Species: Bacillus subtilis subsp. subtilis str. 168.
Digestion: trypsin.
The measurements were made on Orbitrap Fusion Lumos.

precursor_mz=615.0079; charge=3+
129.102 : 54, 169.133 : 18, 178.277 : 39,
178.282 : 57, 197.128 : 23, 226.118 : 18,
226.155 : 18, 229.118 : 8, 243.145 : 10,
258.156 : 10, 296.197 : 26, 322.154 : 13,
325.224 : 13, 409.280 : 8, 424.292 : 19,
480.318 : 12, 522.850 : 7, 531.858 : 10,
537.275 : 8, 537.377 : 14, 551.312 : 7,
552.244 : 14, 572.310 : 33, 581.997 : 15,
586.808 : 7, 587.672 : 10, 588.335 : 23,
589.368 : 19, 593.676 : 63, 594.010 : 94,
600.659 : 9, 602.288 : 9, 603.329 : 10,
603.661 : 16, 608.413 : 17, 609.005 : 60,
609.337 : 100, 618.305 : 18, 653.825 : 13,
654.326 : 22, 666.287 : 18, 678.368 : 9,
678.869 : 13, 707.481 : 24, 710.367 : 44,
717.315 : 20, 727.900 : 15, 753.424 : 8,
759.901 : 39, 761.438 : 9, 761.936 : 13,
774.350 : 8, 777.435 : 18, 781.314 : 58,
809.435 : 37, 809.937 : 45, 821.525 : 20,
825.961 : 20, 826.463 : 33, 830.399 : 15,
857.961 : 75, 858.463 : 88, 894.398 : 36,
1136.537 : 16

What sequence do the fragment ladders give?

Precursor record: m/z 615.0079 | charge 3+ | neutral mass 1842.002 Da.

The y-ion series, read from the C-terminus, with a start of 19.018 (water plus a proton):
y2 322.154: +303.136 = a gap that could be M(+15.99) + R
y4 552.244: +230.090 = a gap that could be E + T, or M + V
y5 666.287: +114.043 = N
y6 781.314: +115.027 = D
y7 894.398: +113.084 = L/I
y9 1136.537: +242.139 = a gap that could be E + L/I, or K + N
Final y -> MH+: 706.47 = a gap of unknown composition

We read the b series from the N-terminus, starting from a proton (1.007):
b2 226.155: +225.148 = a gap that could be K + P
b3 325.224: +99.069 = V
b4 424.292: +99.068 = V
b5 537.377: +113.085 = L/I
b6 608.413: +71.036 = A
b7 707.481: +99.068 = V
b8 821.525: +114.044 = N

Given the precursor mass, the b ion at 821.525 and the y ion at 894.398 break bonds that are 128.09 apart: K

From these steps alone: <225.148>VVLAVNKLDN<230.090><303.136>. L = Leu or Ile.

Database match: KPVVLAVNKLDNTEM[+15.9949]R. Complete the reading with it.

225.148 Da is KP, whose residues add up to 225.148.
230.090 Da is TE, whose residues add up to 230.090.
303.136 Da is M[+15.9949]R, whose residues add up to 303.137.
Calculated mass 1842.003 Da; observed 1842.002 Da.

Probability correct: 0.99
What each peak is: PV-CO internal (169.133) | PV internal (197.128) | b2+ (226.155) | LD internal (229.118) | NK internal (243.145) | y2-CH4SO+ (258.156) | b6-NH3++ (296.197) | y2+ (322.154) | b3+ (325.224) | PVVL internal (409.280) | b4+ (424.292) | PVVLA internal (480.318) | b10-H2O++ (522.850) | b10++ (531.858) | b5+ (537.377) | y4+ (552.244) | y15+++ (572.310) | b11++ (589.368) | p-CH4SO+++ (593.676) | p-CH4SO+++ 13C (594.010) | y5-CH4SO+ (602.288) | b6+ (608.413) | p-H2O+++ (609.005) | p-NH3+++ (609.337) | y10++ (618.305) | y11++ (653.825) | y5+ (666.287) | y12-CH4SO++ (678.368) | y12-CH4SO++ 13C (678.869) | b7+ (707.481) | y12++ (710.367) | y6-CH4SO+ (717.315) | y13-CH4SO++ (727.900) | y13++ (759.901) | b14++ (761.438) | b14++ 13C (761.936) | y14-CH4SO++ (777.435) | y6+ (781.314) | y14++ (809.435) | y14++ 13C (809.937) | b8+ (821.525) | y15-CH4SO++ (825.961) | y15-CH4SO++ 13C (826.463) | y7-CH4SO+ (830.399) | y15++ (857.961) | y15++ 13C (858.463) | y7+ (894.398) | y9+ (1136.537)